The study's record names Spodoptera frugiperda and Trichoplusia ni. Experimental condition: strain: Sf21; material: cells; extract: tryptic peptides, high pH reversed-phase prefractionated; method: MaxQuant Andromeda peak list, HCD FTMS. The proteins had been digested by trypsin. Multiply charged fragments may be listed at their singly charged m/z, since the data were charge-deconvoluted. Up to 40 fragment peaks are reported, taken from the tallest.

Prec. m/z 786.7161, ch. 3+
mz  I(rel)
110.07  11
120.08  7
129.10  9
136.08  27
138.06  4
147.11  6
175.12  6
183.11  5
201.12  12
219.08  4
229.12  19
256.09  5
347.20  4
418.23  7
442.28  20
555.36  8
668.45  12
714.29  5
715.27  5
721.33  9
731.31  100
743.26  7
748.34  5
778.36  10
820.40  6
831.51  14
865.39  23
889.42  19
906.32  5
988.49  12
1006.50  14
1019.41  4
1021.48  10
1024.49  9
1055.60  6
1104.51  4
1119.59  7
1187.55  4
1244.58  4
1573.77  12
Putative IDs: {"KFC[+57.0215]ADVVSVLAM[+15.9949]GVSGSTDAAEK": "90%"}
Modified residues: carbamidomethylation on C3 and oxidation on M12
Theoretical neutral mass: 2357.1243 Da
Precursor mass error: +0.9 ppm
Explained intensity: 31%
Bonds covered: 9 of 22
Precursor neutral mass: 2357.126 Da
Stretches of unproven order: K1-V6, S8-V9, A11-M12, G13-V14, G16-D19, A20-E22
Identified fragments: 120.08 is imm F, 129.10 is y1-18, 147.11 is y1, 418.23 is y4, 721.33 is b6, 778.36 is y8, 820.40 is b7, 865.39 is y9, 889.42 is b8-18, 988.49 is b9-18, 1006.50 is b9, 1021.48 is y11, 1104.51 is y12-64, 1119.59 is b10